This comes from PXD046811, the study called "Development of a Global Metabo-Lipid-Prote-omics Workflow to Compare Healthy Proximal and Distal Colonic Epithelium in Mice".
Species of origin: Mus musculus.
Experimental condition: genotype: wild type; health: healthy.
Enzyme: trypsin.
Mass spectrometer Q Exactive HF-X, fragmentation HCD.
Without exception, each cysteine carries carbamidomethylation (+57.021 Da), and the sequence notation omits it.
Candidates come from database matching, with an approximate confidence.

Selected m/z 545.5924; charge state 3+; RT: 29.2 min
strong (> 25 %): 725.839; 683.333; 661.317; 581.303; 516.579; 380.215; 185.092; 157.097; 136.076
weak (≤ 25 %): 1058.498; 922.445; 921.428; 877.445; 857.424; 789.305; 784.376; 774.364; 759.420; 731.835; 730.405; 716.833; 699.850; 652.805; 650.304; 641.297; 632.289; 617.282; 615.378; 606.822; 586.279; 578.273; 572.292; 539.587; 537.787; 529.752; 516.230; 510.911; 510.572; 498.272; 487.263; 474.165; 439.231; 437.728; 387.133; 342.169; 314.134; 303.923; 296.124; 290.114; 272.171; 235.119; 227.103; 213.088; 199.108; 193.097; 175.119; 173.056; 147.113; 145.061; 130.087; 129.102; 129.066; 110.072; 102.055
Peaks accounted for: 102.055 = immonium E | 145.061 = int GS | 157.097 = a2 | 173.056 = int DG | 175.119 = y1 | 185.092 = b2 | 199.108 = int PE-CO | 227.103 = int PE | 296.124 = b3-H2O | 314.134 = b3 | 380.215 = y7++ | 387.133 = int PEC | 437.728 = y8++ | 474.165 = b4 | 487.263 = y9++ | 516.579 = y14+++ | 537.787 = y10++ | 539.587 = prec-H2O+++ | 572.292 = y11-H2O++ | 581.303 = y11++ | 652.805 = y12-NH3++ | 661.317 = y12++ | 716.833 = y13-H2O++ | 725.839 = y13++ | 759.420 = y7 | 774.364 = y14++ | 857.424 = y8-NH3
Assignment: SPECSTVDGGSQVRR (near certain)
Calculated monoisotopic mass: 1633.7478 Da
Error: +4.6 ppm
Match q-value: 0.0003
From protein: Protein phosphatase 1 regulatory subunit 12C (Ppp1r12c, Q3UMT1)
Protein's organism: Mus musculus
Order not fixed by the main ion series: G9-R14